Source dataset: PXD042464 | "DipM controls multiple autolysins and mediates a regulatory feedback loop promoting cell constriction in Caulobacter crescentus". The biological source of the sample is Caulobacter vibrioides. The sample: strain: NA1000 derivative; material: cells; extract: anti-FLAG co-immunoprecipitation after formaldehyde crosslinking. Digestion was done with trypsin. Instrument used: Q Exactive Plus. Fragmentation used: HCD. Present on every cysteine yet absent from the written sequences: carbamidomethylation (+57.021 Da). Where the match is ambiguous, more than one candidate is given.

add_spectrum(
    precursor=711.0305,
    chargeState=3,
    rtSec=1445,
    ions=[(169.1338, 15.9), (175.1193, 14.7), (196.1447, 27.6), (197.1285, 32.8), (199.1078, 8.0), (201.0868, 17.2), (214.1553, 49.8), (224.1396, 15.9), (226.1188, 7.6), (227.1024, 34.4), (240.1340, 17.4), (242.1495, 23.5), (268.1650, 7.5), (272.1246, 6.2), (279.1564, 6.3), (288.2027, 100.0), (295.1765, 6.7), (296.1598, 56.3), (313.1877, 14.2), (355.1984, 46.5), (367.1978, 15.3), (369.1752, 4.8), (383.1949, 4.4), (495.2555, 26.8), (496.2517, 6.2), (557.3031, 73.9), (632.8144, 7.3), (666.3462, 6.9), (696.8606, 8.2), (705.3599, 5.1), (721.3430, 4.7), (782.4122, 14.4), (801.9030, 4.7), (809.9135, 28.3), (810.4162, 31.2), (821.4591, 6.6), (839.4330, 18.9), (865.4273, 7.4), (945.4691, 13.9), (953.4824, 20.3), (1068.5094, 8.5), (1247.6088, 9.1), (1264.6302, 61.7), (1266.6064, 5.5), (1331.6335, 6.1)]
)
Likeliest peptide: QLAAEPEKPVDNGPQPGDLR
Assignment confidence: 99%
Formula: C91H147N27O32 | Calculated mass: 2130.0705 Da | Explained intensity: 92% | Bonds covered: 12 of 19 | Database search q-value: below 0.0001 | Observed mass: 2130.070 Da | Residues the ladder does not order: Q1-L2, A4-E5, P6-E7, P9-V10, P14-Q15, P16-D18
Assigned peaks: 175.1193 [y1 +R], 288.2027 [y2 +L], 557.3031 [y5 +PGD], 279.1564 [y5 2+], 782.4122 [y7 +PQ], 839.4330 [y8 +G], 953.4824 [y9 +N], 1068.5094 [y10 +D], 1264.6302 [y12 +PV], 632.8144 [y12 2+], 696.8606 [y13 2+ +K], 809.9135 [y15 2+ +PE], 945.4691 [y18 2+ +AAE], 242.1495 [b2 +QL], 313.1877 [b3 +A], 383.1949 [y7-NH3 2+], 1247.6088 [y12-NH3], 865.4273 [y16-H2O 2+], 224.1396 [b2-H2O], 295.1765 [b3-H2O], 296.1598 [b3-NH3], 367.1978 [b4-NH3], 495.2555 [b5-H2O], 721.3430 [b7-H2O], 1331.6335 [b13-H2O], 666.3462 [b13-H2O 2+], 214.1553 [a2], 705.3599 [p-NH3 3+], 169.1338 [PV-CO internal], 197.1285 [PV internal], 199.1078 [EP-CO internal], 201.0868 [AE internal], 226.1188 [PQ internal], 227.1024 [EP internal], 272.1246 [AAE internal], 355.1984 [PEK internal], 369.1752 [AAEP internal], 810.4162 [y15 2+ 13C]